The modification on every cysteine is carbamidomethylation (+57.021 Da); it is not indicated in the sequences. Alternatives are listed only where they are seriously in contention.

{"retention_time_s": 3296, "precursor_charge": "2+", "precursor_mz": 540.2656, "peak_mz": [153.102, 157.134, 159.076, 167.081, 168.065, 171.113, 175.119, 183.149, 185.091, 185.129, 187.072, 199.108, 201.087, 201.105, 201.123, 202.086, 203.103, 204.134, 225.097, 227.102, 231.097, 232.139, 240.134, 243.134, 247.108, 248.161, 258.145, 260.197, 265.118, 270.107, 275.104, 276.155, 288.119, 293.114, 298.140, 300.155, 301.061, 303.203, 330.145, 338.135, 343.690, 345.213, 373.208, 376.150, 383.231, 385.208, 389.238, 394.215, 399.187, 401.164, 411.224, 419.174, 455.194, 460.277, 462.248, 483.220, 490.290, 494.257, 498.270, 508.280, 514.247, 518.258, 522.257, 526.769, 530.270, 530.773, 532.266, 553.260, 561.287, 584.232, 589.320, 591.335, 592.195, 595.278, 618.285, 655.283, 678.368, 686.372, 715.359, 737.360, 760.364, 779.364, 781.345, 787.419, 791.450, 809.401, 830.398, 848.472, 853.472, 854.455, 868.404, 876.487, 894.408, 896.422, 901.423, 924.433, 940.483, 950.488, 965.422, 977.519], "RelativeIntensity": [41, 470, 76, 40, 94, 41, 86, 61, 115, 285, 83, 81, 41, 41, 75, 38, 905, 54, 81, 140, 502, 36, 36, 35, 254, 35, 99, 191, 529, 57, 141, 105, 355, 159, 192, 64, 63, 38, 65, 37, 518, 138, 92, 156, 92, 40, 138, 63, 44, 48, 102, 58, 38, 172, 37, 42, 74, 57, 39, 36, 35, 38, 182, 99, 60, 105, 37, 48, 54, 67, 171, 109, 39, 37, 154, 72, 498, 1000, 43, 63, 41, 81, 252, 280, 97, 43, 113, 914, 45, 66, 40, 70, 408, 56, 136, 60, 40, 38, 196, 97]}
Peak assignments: 276.155 = y2, 389.238 = y3, 460.277 = y4, 589.320 = y5, 686.372 = y6, 343.690 = y6++, 787.419 = y7, 394.215 = y7++, 950.488 = y8, 293.114 = b2, 258.145 = y2-H2O, 385.208 = y7-H2O++, 275.104 = b2-H2O, 376.150 = b3-H2O, 265.118 = a2, 298.140 = internal PEA, 399.187 = internal TPEA, 411.224 = internal PEAI
Best candidate: EYTPEAIEK, probability 99%
Mods: none; Intensity explained: 29%; Cleavages seen: 7 of 8; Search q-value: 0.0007; Protein match: ATP-dependent Clp protease (clpC, O67325); Position in protein: 358-366; Species: Aquifex aeolicus; Measured neutral mass: 1078.517 Da; Termini: one end was not made by the enzyme

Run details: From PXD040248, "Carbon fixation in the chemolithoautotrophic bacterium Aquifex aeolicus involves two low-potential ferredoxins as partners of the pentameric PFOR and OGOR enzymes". Source species: Aquifex aeolicus. Sample details: strain: VF5; material: cells; medium: SME mineral medium with thiosulfate under H2/CO2; time: late exponential phase; extract: total protein extract (5% SDS), S-Trap digestion. The proteins were cleaved with trypsin. Instrument: Q Exactive; fragmentation: HCD.